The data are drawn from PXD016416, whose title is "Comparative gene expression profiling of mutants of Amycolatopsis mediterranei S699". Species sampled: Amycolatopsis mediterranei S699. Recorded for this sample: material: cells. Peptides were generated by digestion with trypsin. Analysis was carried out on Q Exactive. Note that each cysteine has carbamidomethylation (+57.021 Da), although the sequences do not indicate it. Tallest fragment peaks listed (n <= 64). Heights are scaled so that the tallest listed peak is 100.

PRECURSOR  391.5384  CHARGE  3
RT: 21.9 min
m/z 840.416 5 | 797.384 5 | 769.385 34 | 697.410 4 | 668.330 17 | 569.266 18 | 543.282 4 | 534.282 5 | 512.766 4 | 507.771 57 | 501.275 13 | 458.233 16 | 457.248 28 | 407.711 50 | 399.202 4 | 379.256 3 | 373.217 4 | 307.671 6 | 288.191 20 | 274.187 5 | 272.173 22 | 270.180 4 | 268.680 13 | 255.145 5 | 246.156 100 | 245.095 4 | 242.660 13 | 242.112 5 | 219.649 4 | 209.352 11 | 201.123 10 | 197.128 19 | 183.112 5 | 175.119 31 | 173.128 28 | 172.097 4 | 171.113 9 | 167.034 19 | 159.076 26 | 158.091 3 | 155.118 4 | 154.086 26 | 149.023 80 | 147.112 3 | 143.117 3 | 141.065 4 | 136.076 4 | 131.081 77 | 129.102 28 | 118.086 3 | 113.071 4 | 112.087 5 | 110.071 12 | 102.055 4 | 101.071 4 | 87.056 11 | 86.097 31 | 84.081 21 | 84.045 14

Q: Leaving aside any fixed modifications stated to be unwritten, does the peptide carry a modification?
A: No modification to report.

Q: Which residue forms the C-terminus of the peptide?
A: Arginine (R)

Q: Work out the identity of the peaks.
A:
246.156  y2
131.081  a2
507.771  y9^2+
407.711  y7^2+
175.119  y1
457.248  y8^2+
173.128  internal-TV-28
159.076  b2
458.233  y4
84.045  imm E-18
201.123  internal-TV
171.113  internal-VA
307.671  y5^2+
242.112  b3-18
797.384  y7-17
534.282  y10-18^2+
183.112  internal-TV-18
112.087  imm R-17
102.055  imm E
543.282  y10^2+
399.202  y7-17^2+
141.065  b2-18
158.091  y1-17
143.117  internal-VA-28

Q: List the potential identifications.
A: SATVAERPDAR, 0.99

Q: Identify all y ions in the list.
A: y1, y2, y4, y5, y7, y8, y9 and y10.